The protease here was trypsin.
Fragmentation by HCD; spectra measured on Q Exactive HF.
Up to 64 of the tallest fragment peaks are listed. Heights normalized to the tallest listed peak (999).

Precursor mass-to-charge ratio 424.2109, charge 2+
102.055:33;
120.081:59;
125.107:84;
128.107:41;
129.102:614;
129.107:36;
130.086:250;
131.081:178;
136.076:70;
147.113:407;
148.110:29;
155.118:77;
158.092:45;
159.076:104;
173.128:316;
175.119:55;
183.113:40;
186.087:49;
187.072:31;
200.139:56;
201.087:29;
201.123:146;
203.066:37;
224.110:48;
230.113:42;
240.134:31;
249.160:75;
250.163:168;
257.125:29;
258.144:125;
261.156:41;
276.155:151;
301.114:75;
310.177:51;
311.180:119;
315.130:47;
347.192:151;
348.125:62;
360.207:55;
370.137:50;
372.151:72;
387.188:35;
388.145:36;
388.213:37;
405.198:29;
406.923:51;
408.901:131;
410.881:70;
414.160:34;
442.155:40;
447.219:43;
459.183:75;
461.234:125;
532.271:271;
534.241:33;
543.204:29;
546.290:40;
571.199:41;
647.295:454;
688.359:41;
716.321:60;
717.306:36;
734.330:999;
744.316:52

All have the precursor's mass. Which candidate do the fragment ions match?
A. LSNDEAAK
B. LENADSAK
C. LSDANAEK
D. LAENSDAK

The peptide is LSDANAEK (C). The counts of b and y ions that match are 4 for A, 2 for B, 9 for C and 3 for D.

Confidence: 0.99
Fragment ions: imm. E (102.055) | y1-H2O (129.102) | y1-NH3 (130.086) | y1 (147.113) | internal-AN-CO (158.092) | internal-DA-CO (159.076) | a2 (173.128) | b2-H2O (183.113) | internal-AN (186.087) | internal-DA (187.072) | internal-AE (201.087) | b2 (201.123) | internal-SD (203.066) | internal-ANA (257.125) | y2-H2O (258.144) | y2 (276.155) | internal-DAN (301.114) | internal-NAE (315.130) | y3 (347.192) | internal-DANA (372.151) | b4 (387.188) | internal-SDAN (388.145) | y4 (461.234) | y5 (532.271) | y6 (647.295) | y7-H2O (716.321) | y7-NH3 (717.306) | y7 (734.330)